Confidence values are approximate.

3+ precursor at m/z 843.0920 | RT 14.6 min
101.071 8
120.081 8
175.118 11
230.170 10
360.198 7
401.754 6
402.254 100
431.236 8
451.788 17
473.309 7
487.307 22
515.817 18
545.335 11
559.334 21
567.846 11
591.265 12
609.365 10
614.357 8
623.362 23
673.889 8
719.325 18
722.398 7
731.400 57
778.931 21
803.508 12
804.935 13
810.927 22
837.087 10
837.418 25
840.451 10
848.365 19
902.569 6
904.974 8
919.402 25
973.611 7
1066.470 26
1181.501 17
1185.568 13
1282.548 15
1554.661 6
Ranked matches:
- (+229.16)-K(+229.16)TDVAGSQTDFAEQC(+57.02)AGQR [near certain]
Monoisotopic mass: 2526.2538 Da
Precursor error: +0.1 ppm
Share of listed intensity explained: 85%
Precursor neutral mass: 2526.254 Da
Order taken from the database: K1-D3, G17-Q18
Fragment assignments: b3(2+) 402.254; b10(2+) 731.400; y9 1066.470; y8 919.402; parent-NH3(3+) 837.418; b8(2+) 623.362; b5(2+) 487.307; b7(2+) 559.334; y7 848.365; b6(2+) 515.817; y6 719.325; y10 1181.501; b4(2+) 451.788; y11 1282.548; b11(2+) 804.935; b3 803.508; y5 591.265; y1 175.118; b12(2+) 840.451; parent-H2O(3+) 837.087; intact tag 230.170; imm(F) 120.081; b9(2+) 673.889; y4 431.236; b13(2+) 904.974; b8-H2O(2+) 614.357; imm(Q) 101.071; b5 973.611; y3 360.198; b10-H2O(2+) 722.398; y14 1554.661; b4 902.569

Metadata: Organism of origin: Gallus gallus. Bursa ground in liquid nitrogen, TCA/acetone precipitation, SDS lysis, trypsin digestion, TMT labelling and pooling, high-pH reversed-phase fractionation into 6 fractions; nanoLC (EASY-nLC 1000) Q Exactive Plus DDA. The sample: strain: specific-pathogen-free chicken; material: bursa of Fabricius; fraction: 8. The proteins underwent trypsin digestion. Instrument and fragmentation method: Q Exactive Plus, HCD.